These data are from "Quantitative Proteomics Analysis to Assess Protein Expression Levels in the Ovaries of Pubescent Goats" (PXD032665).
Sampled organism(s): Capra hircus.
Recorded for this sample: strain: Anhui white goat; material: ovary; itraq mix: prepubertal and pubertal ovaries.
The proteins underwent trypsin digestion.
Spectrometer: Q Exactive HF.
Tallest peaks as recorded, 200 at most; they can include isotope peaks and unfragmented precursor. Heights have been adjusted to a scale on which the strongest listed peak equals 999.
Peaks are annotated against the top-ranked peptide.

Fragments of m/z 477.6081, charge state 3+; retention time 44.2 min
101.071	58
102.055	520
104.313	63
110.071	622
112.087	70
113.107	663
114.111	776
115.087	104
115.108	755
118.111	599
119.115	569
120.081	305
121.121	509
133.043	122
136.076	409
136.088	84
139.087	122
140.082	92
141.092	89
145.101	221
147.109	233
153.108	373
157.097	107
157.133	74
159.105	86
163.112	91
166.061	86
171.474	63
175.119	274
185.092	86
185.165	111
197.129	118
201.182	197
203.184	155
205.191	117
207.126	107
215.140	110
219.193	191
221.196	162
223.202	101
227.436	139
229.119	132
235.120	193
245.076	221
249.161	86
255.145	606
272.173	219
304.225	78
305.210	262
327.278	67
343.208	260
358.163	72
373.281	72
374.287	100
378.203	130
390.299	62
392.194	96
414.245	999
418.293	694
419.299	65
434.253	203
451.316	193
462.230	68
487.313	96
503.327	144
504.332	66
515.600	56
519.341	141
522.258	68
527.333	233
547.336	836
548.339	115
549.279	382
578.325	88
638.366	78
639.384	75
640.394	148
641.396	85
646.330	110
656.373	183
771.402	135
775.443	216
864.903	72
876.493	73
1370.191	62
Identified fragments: y1 = 175.119, y2 = 272.173, y3 = 343.208, y4 = 414.245, y5 = 527.333, y6 = 656.373, y7 = 771.402, b1 = 418.293, b2 = 547.336, b4 = 775.443, y2-NH3 = 255.145, y6-H2O = 638.366, a1 = 390.299, a2 = 519.341, internal EID = 358.163, E immonium = 102.055, R-NH3 immonium = 112.087, tag ion = 305.210, tag reporter = 113.107, tag reporter = 114.111, tag reporter = 115.108, tag reporter = 118.111, tag reporter = 119.115, tag reporter = 121.121, b1 iso1 = 419.299, b2 iso1 = 548.339
Top hit: (+304.21)-LEIDEIAAPR (prob. 99%)
Modifications: an iTRAQ 8-plex tag on the N-terminus
Molecular formula: C56[13C]7H107N16[15N]O20
Theoretical neutral mass: 1429.8083 Da
Mass error: -4.1 ppm
Bond coverage: 9 of 9
Precursor neutral mass: 1429.802 Da